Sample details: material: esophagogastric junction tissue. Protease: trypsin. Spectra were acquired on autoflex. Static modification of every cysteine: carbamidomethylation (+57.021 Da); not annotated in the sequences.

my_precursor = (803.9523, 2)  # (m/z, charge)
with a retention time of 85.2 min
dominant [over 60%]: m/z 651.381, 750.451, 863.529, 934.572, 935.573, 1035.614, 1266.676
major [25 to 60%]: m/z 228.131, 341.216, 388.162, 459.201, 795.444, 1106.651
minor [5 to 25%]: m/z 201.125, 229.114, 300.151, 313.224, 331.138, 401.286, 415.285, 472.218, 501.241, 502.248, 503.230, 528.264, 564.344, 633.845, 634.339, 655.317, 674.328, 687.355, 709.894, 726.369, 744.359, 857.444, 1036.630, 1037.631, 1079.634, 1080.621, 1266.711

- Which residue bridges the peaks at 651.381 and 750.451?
  The gap is 99.070, which matches valine (V), residue mass 99.068.

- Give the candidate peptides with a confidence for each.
  GLGLCATALVSYLIR
P(correct): 0.99
Alternatives: n/a

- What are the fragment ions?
  b3 at 228.131, a4 at 313.224, internal-GLC at 331.138, b4 at 341.216, y3 at 401.286, b5 at 501.241, y4 at 564.344, y11^2 at 633.845, y5-17 at 634.339, y5 at 651.381, b7-18 at 655.317, y13-18^2 at 709.894, b8-18 at 726.369, b8 at 744.359, y6 at 750.451, prec-17^2 at 795.444, b9 at 857.444, y7 at 863.529, y8 at 934.572, y8 isotope at 935.573, y9 at 1035.614, y10 at 1106.651, y11 at 1266.676

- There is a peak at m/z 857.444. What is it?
  Identity of m/z 857.444: b9 - the first 9 residues (GLGLCATAL), charge 1+.

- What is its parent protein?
  E3 ubiquitin-protein ligase RNF213 (RNF213, Q63HN8), residues 4875 to 4889.

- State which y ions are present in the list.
  y3, y4, y5, y6, y7, y8, y9, y10 and y11.